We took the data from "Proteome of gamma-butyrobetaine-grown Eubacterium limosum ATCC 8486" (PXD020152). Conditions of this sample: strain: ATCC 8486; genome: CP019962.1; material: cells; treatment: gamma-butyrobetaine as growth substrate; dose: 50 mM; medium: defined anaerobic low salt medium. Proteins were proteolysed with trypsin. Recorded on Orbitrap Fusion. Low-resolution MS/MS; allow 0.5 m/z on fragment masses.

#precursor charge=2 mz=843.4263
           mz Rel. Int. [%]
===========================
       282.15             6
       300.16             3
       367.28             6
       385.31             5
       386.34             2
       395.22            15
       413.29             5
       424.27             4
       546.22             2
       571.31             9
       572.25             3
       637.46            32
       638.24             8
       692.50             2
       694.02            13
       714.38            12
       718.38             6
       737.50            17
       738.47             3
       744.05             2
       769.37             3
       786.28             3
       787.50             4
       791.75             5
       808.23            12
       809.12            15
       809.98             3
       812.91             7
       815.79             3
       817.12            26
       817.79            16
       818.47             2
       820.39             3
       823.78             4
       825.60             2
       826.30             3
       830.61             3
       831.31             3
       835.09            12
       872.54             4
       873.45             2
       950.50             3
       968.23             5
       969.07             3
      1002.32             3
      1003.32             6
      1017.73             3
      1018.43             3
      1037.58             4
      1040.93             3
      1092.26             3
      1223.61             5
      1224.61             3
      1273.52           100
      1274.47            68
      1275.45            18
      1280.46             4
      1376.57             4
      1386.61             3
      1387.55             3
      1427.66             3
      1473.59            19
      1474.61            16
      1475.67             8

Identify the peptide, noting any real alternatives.
- IVSLPDDDLFFNYK [99%]

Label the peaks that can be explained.
282.15 [b3-H2O]; 300.16 [b3]; 385.31 [a4]; 395.22 [b4-H2O]; 413.29 [b4]; 424.27 [y3]; 571.31 [y4]; 572.25 [y4 13C]; 637.46 [y10^2]; 694.02 [y11^2]; 718.38 [y5]; 737.50 [y12^2]; 831.31 [y6]; 950.50 [b9-H2O]; 1273.52 [y10]; 1274.47 [y10 13C]; 1376.57 [b12]; 1386.61 [y11]; 1387.55 [y11 13C]; 1473.59 [y12]; 1474.61 [y12 13C]

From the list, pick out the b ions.
b3, b4 and b12.

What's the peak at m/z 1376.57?
The ion b12 gives the peak at m/z 1376.57; it corresponds to the first 12 residues (IVSLPDDDLFFN), charge 1+.

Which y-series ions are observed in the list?
y3, y4, y5, y6, y10, y11 and y12.